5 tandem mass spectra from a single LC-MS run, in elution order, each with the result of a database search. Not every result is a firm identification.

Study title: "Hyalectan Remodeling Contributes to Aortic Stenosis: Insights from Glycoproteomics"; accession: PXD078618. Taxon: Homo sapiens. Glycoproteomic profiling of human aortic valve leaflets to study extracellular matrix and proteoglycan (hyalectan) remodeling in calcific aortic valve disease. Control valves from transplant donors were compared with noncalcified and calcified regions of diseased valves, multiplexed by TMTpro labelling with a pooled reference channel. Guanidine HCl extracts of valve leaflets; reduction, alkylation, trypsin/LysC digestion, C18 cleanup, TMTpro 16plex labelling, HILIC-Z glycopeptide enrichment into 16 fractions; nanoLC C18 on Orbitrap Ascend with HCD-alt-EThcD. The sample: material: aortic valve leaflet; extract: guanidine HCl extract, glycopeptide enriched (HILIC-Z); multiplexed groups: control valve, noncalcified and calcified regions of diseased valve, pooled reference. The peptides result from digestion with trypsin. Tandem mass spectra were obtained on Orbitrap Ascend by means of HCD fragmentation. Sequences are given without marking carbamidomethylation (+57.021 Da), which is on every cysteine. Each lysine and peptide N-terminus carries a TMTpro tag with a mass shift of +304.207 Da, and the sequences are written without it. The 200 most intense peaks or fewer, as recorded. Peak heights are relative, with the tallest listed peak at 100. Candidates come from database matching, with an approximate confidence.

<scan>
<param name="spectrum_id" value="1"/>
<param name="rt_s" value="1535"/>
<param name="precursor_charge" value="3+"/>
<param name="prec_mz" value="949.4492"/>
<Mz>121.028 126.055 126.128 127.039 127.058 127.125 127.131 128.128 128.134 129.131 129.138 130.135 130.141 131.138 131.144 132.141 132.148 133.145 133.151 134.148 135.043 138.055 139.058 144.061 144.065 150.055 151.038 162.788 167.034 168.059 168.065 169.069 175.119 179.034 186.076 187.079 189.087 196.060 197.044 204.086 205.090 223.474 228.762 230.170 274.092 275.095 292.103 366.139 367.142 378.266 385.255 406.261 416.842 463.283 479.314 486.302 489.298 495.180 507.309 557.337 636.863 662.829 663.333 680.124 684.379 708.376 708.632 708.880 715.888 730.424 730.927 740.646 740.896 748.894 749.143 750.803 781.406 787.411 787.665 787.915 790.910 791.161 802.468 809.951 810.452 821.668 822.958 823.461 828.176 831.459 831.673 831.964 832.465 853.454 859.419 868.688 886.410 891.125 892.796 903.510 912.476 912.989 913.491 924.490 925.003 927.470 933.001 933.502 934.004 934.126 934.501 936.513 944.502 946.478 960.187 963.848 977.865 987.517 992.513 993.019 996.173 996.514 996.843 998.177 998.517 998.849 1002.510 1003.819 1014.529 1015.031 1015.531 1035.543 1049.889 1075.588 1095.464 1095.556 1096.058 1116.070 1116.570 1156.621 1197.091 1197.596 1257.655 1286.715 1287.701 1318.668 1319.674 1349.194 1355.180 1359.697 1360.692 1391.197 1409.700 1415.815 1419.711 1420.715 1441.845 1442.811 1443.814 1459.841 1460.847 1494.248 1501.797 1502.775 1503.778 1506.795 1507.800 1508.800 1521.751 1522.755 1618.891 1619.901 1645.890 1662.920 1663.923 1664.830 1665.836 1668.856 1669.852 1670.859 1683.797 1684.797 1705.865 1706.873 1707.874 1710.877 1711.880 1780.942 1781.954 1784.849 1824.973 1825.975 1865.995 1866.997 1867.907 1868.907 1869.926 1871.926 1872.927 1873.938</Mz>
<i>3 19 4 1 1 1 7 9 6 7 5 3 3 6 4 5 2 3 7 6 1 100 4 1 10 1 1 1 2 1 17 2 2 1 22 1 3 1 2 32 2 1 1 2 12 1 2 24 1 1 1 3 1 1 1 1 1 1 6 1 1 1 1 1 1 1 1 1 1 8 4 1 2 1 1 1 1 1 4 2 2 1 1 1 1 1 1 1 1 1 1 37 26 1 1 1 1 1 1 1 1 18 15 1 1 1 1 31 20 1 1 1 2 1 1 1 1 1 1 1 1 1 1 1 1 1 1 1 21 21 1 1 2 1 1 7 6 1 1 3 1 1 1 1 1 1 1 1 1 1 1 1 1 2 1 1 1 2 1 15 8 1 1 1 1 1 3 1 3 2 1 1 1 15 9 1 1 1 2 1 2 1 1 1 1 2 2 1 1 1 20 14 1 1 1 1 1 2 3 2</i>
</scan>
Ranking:
1. TTPPTTATPIR and O-linked sugar of composition HexNAc3Hex3NeuAc1 (+1386.492 Da), position not fixed by the fragments	highly likely
Neutral mass: 2845.326 Da
Ion assignments:
  126.13 reporter ion
  127.13 reporter ion
  127.13 reporter ion
  128.13 reporter ion
  128.13 reporter ion
  129.13 reporter ion
  129.14 reporter ion
  130.14 reporter ion
  130.14 reporter ion
  131.14 reporter ion
  131.14 reporter ion
  132.14 reporter ion
  132.15 reporter ion
  133.15 reporter ion
  133.15 reporter ion
  134.15 reporter ion
  138.06 ox HexNAc fragment
  139.06 ox HexNAc fragment iso1
  144.07 ox HexNAc fragment
  168.07 ox HexNAc-2H2O
  169.07 ox HexNAc-2H2O iso1
  175.12 y1
  186.08 ox HexNAc-H2O
  187.08 ox HexNAc-H2O iso1
  204.09 ox HexNAc
  205.09 ox HexNAc iso1
  274.09 ox NeuAc-H2O
  275.10 ox NeuAc-H2O iso1
  292.10 ox NeuAc
  366.14 ox HexHexNAc
  367.14 ox HexHexNAc iso1
  406.26 b1
  507.31 b2
  730.42 Y0^2+
  730.93 Y0^2+ iso1
  831.96 Y1^2+
  832.47 Y1^2+ iso1
  1075.59 b8
  1459.84 Y0
  1460.85 Y0 iso1
  1662.92 Y1
  1663.92 Y1 iso1

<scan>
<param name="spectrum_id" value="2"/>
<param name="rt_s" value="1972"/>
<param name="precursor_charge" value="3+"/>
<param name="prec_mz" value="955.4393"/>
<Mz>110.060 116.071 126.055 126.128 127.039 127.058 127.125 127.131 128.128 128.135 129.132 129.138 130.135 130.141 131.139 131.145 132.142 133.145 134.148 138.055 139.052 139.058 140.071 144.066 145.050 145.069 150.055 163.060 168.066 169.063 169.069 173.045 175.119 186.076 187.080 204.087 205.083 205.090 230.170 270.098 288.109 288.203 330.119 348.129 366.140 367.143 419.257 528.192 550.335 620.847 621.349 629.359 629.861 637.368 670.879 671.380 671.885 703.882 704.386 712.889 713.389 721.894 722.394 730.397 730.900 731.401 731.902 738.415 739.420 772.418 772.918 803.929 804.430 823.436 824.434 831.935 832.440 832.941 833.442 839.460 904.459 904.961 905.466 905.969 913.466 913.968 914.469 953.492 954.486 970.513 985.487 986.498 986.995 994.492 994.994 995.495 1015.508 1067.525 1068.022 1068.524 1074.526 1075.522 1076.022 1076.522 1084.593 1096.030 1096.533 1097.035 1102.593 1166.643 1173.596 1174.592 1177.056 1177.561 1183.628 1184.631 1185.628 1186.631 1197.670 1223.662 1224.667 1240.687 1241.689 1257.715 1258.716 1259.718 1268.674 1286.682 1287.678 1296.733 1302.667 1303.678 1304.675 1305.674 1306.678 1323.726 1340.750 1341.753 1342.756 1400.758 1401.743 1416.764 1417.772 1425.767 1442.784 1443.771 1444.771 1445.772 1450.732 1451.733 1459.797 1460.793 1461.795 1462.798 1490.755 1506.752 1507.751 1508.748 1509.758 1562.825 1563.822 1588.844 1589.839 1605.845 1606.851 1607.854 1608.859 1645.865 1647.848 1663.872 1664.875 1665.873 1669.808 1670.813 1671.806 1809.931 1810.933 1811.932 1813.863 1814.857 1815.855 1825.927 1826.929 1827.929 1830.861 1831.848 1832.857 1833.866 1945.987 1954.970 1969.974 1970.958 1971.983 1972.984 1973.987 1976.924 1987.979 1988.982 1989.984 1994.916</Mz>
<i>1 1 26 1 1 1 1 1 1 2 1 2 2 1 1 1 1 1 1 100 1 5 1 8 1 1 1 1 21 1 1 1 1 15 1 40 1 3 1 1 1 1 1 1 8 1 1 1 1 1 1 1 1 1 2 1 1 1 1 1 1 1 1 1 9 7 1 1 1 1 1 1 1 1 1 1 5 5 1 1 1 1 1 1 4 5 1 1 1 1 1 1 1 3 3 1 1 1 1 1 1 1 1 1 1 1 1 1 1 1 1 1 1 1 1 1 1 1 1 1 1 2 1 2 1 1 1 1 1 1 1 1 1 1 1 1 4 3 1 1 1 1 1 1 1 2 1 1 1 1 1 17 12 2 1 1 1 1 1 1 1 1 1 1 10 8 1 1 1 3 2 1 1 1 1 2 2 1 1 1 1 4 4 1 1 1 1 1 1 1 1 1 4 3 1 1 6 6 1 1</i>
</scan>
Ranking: unassigned
Neutral mass: 2863.296 Da

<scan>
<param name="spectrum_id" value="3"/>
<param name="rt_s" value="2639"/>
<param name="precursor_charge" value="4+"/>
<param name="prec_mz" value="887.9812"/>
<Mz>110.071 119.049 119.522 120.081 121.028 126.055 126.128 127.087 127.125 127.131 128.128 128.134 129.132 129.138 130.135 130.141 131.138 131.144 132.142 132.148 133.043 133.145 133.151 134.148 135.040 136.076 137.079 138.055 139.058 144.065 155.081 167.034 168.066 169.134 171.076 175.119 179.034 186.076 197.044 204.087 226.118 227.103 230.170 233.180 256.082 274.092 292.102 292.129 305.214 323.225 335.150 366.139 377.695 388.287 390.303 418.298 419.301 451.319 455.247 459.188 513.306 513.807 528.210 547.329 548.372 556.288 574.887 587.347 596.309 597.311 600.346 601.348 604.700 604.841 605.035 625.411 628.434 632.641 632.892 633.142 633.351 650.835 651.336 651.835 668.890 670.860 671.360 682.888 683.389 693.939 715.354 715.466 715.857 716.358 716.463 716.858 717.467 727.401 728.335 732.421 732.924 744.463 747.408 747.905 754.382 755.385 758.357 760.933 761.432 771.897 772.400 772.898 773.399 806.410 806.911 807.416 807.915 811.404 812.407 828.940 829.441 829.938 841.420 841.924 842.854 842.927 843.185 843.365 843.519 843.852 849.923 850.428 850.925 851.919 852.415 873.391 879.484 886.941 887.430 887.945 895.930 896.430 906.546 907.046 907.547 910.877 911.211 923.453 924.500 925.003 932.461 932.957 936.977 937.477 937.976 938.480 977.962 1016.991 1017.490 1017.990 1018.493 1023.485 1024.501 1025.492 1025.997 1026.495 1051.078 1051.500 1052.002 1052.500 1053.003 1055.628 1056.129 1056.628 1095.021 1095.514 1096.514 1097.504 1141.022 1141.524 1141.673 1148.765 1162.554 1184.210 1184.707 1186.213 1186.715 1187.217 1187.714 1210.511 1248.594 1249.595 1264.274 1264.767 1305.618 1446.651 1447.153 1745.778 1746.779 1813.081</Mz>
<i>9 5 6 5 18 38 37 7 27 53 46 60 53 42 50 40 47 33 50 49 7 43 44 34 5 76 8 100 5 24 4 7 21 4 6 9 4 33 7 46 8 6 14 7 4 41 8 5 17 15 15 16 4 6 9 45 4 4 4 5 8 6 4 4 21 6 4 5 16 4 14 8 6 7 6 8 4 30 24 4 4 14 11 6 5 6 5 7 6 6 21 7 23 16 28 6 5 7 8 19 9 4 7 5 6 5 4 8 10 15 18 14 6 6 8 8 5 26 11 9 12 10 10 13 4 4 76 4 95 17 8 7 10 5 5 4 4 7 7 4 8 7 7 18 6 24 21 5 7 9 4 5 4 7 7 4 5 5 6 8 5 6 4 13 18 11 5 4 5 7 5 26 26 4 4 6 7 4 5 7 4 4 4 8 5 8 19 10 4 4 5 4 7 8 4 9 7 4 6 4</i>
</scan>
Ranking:
1. IPLSPEVTHTKPAPK with O-linked sugar of composition HexNAc2Hex2NeuAc1 (+1021.360 Da); the site is not settled	highly likely
Neutral mass: 3547.896 Da
Ion assignments:
  110.07 imm H
  126.13 reporter ion
  127.13 reporter ion
  127.13 reporter ion
  128.13 reporter ion
  128.13 reporter ion
  129.13 reporter ion
  129.14 reporter ion
  130.14 reporter ion
  130.14 reporter ion
  131.14 reporter ion
  131.14 reporter ion
  132.14 reporter ion
  132.15 reporter ion
  133.15 reporter ion
  133.15 reporter ion
  134.15 reporter ion
  138.06 ox HexNAc fragment
  139.06 ox HexNAc fragment iso1
  144.07 ox HexNAc fragment
  168.07 ox HexNAc-2H2O
  186.08 ox HexNAc-H2O
  204.09 ox HexNAc
  227.10 internal PE
  274.09 ox NeuAc-H2O
  292.10 ox NeuAc
  305.21 whole tag
  366.14 ox HexHexNAc
  390.30 a1
  418.30 b1
  419.30 b1 iso1
  548.37 y2
  574.89 y5^2+
  604.70 b11^3+
  605.04 b11^3+ iso1
  625.41 y6^2+
  632.64 Y0^4+
  632.89 Y0^4+ iso1
  633.14 Y0^4+ iso2
  693.94 y7^2+
  715.47 b4
  716.46 y4
  717.47 y4 iso1
  843.19 Y0^3+
  843.52 Y0^3+ iso1
  843.85 Y0^3+ iso2
  906.55 b11^2+
  907.05 y11^2+
  907.55 y11^2+ iso1
  910.88 Y1^3+
  911.21 Y1^3+ iso1
  1055.63 y14^2+
  1056.13 y14^2+ iso1
  1056.63 y14^2+ iso2
  1148.77 y5
  1264.27 Y0^2+
  1264.77 Y0^2+ iso1

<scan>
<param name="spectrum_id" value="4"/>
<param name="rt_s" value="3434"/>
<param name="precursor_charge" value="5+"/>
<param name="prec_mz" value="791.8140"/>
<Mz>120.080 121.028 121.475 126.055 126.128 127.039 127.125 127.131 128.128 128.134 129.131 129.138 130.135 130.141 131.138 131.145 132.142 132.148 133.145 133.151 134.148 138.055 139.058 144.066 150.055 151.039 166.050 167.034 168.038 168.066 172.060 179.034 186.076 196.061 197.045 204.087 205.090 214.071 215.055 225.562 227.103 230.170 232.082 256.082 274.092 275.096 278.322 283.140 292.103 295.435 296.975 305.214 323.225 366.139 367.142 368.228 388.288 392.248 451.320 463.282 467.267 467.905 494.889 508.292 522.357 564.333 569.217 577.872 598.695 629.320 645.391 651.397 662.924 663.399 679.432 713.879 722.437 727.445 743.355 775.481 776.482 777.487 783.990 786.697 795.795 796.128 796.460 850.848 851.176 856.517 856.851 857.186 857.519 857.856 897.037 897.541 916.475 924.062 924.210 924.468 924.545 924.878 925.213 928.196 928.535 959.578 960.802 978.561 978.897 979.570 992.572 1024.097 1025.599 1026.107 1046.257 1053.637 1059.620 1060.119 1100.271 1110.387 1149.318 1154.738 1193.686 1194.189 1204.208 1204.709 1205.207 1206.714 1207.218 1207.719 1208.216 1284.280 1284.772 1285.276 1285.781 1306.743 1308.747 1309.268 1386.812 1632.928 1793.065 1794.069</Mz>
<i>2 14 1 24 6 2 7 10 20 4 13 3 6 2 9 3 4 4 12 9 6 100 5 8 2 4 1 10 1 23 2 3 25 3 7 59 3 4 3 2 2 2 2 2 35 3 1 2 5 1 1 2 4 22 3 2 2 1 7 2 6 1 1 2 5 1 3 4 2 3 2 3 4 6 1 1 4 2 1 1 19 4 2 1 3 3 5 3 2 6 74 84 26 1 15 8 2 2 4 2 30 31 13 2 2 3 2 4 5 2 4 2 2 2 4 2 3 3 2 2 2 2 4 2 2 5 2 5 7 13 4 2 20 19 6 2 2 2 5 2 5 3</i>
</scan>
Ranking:
1. SATVIPEIEGIKAEAK with O-linked sugar of composition HexNAc3Hex3NeuAc1 (+1386.492 Da) (unlocalised)	highly likely
Neutral mass: 3954.034 Da
Ion assignments:
  126.13 reporter ion
  127.13 reporter ion
  127.13 reporter ion
  128.13 reporter ion
  128.13 reporter ion
  129.13 reporter ion
  129.14 reporter ion
  130.14 reporter ion
  130.14 reporter ion
  131.14 reporter ion
  131.15 reporter ion
  132.14 reporter ion
  132.15 reporter ion
  133.15 reporter ion
  133.15 reporter ion
  134.15 reporter ion
  138.06 ox HexNAc fragment
  139.06 ox HexNAc fragment iso1
  144.07 ox HexNAc fragment
  168.07 ox HexNAc-2H2O
  186.08 ox HexNAc-H2O
  204.09 ox HexNAc
  205.09 ox HexNAc iso1
  227.10 internal PE
  274.09 ox NeuAc-H2O
  275.10 ox NeuAc-H2O iso1
  292.10 ox NeuAc
  305.21 whole tag
  366.14 ox HexHexNAc
  367.14 ox HexHexNAc iso1
  392.25 b1
  451.32 y1
  463.28 b2
  522.36 y2
  564.33 b3
  577.87 y5^2+
  645.39 b4-H2O
  651.40 y3
  662.92 y7^2+
  663.40 b4
  722.44 y4
  727.45 y8^2+
  775.48 y9-NH3^2+
  776.48 b5
  777.49 b5 iso1
  783.99 y9^2+
  856.85 Y0^3+
  857.19 Y0^3+ iso1
  857.52 Y0^3+ iso2
  857.86 Y0^3+ iso3
  897.04 y11^2+
  897.54 y11^2+ iso1
  924.06 b12^2+
  924.55 Y1^3+
  924.88 Y1^3+ iso1
  925.21 Y1^3+ iso2
  959.58 b13^2+
  1024.10 b14^2+
  1053.64 y14^2+
  1059.62 b15^2+
  1060.12 b15^2+ iso1
  1154.74 y5
  1284.77 Y0^2+
  1285.28 Y0^2+ iso1
  1285.78 Y0^2+ iso2
  1793.07 y11
  1794.07 y11 iso1

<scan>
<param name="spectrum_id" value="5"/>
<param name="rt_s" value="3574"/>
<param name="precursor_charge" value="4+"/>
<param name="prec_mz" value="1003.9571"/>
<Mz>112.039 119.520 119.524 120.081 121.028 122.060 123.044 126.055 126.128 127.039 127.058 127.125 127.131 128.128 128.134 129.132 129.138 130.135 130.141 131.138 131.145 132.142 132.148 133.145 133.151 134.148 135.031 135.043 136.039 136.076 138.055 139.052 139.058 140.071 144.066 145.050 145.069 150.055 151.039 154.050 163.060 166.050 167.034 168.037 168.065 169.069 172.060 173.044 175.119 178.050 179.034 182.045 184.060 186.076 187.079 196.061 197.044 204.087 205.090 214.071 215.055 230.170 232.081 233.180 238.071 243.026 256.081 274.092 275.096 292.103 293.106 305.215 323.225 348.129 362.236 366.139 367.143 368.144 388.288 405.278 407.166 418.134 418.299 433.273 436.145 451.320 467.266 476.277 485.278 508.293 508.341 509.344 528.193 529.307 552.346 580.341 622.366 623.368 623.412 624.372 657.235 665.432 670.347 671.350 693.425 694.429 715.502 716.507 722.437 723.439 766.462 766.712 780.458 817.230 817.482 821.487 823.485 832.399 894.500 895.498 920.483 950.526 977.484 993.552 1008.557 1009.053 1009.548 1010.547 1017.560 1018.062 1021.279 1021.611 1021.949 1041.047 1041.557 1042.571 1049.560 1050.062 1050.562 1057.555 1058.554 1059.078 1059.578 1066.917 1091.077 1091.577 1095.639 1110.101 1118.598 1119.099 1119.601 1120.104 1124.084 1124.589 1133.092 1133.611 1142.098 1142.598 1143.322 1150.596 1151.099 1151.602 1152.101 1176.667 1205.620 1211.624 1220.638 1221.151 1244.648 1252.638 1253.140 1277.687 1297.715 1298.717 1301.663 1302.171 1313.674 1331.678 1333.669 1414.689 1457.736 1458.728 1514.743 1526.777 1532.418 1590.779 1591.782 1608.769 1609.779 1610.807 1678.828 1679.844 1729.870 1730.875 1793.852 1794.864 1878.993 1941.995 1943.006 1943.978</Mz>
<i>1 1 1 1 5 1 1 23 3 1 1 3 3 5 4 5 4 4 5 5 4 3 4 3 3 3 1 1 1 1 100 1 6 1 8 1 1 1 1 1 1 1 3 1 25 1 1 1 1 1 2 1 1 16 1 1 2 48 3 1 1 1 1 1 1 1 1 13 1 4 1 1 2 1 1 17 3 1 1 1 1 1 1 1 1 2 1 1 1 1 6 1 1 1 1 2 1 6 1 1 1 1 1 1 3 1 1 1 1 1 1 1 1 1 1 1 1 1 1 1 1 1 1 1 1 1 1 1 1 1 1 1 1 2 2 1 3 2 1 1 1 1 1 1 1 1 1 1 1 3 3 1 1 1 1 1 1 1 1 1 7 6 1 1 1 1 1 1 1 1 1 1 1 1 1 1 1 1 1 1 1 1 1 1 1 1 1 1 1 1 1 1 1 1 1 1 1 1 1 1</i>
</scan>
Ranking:
1. GAFISN(HexNAc4Hex5NeuAc1)FSM(ox)TVDGK picked at isotope +1	highly likely
Modified residues: an N-glycan of composition HexNAc4Hex5NeuAc1 on N6 and oxidation on M9 | Calculated monoisotopic mass: 4010.7832 Da | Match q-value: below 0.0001 | Taxon: Homo sapiens | Neutral mass: 4011.799 Da (M+1 peak)
Ion assignments:
  126.13 reporter ion
  127.13 reporter ion
  127.13 reporter ion
  128.13 reporter ion
  128.13 reporter ion
  129.13 reporter ion
  129.14 reporter ion
  130.14 reporter ion
  130.14 reporter ion
  131.14 reporter ion
  131.15 reporter ion
  132.14 reporter ion
  132.15 reporter ion
  133.15 reporter ion
  133.15 reporter ion
  134.15 reporter ion
  138.06 ox HexNAc fragment
  139.06 ox HexNAc fragment iso1
  144.07 ox HexNAc fragment
  145.07 ox HexNAc fragment iso1
  168.07 ox HexNAc-2H2O
  169.07 ox HexNAc-2H2O iso1
  186.08 ox HexNAc-H2O
  187.08 ox HexNAc-H2O iso1
  204.09 ox HexNAc
  205.09 ox HexNAc iso1
  274.09 ox NeuAc-H2O
  275.10 ox NeuAc-H2O iso1
  292.10 ox NeuAc
  293.11 ox NeuAc iso1
  305.22 whole tag
  366.14 ox HexHexNAc
  367.14 ox HexHexNAc iso1
  368.14 ox HexHexNAc iso2
  433.27 b2
  451.32 y1
  508.34 y2
  509.34 y2 iso1
  528.19 ox Hex2HexNAc
  580.34 b3
  623.37 y3
  624.37 y3 iso1
  665.43 a4
  693.43 b4
  694.43 b4 iso1
  722.44 y4
  723.44 y4 iso1
  823.49 y5
  993.55 y7-CH4SO
  1049.56 Y0^2+
  1050.06 Y0^2+ iso1
  1050.56 Y0^2+ iso2
  1151.10 Y1^2+
  1151.60 Y1^2+ iso1
  1152.10 Y1^2+ iso2
  1252.64 Y2^2+
  1253.14 Y2^2+ iso1
  1526.78 b12-CH4SO